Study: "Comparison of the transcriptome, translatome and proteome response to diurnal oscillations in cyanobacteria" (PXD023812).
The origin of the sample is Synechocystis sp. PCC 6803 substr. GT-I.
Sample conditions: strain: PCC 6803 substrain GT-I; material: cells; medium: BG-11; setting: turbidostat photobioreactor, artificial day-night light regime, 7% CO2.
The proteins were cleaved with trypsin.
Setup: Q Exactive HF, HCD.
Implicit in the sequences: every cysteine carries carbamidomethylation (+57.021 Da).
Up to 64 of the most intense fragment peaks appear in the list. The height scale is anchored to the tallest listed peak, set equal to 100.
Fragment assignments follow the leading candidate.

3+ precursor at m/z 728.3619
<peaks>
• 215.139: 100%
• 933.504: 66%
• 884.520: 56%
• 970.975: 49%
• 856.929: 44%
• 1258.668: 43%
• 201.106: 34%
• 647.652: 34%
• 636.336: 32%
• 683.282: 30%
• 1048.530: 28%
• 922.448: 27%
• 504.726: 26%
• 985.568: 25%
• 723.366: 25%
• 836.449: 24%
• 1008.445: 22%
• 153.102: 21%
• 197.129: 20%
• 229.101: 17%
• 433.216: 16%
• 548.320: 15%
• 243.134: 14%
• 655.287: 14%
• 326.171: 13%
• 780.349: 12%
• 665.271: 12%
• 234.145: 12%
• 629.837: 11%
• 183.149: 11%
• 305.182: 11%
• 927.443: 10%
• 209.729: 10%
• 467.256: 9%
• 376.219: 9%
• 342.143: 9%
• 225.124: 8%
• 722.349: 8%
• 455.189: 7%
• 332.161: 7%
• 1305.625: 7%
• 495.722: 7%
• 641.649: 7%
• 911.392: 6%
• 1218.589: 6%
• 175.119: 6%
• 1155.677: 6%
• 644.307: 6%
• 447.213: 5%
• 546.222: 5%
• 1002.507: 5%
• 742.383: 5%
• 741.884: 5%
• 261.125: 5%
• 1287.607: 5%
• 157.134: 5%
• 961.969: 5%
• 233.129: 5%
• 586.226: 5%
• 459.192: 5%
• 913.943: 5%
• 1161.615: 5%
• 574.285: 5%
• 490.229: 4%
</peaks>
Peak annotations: 234.145: y2 +SK, 305.182: y3 +A, 376.219: y4 +A, 636.336: y6 +PY, 723.366: y7 +S, 836.449: y8 +L, 933.504: y9 +P, 467.256: y9 2+, 1048.530: y10 +D, 1161.615: y11 +I, 1258.668: y12 +P, 629.837: y12 2+, 741.884: y14 2+ +SH, 856.929: y16 2+ +TE, 922.448: y17 2+ +M, 970.975: y18 2+ +P, 647.652: y18 3+, 243.134: b2 +EI, 913.943: y17-NH3 2+, 961.969: y18-H2O 2+, 225.124: b2-H2O, 215.139: a2, 201.106: internal-PM-CO, 229.101: internal-PM, 233.129: internal-PY-CO, 261.125: internal-PY, 326.171: internal-PID, 332.161: internal-PYA, 455.189: internal-TESH, 459.192: internal-PMTE, 490.229: internal-PYAAS, 546.222: internal-PMTES, 683.282: internal-PMTESH, 742.383: y14 2+ 13C
Candidates:
* EIPMTESHPIDPLSPYAASK	99%
Formula: C97H151N23O32S
Theoretical neutral mass: 2182.0616 Da
Error: +1.0 ppm
Cleavages seen: 14 of 19
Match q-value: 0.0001
Protein match: UDP-glucose 4-epimerase (galE, P73887)
Position in protein: 131-150
Organism: Synechocystis sp.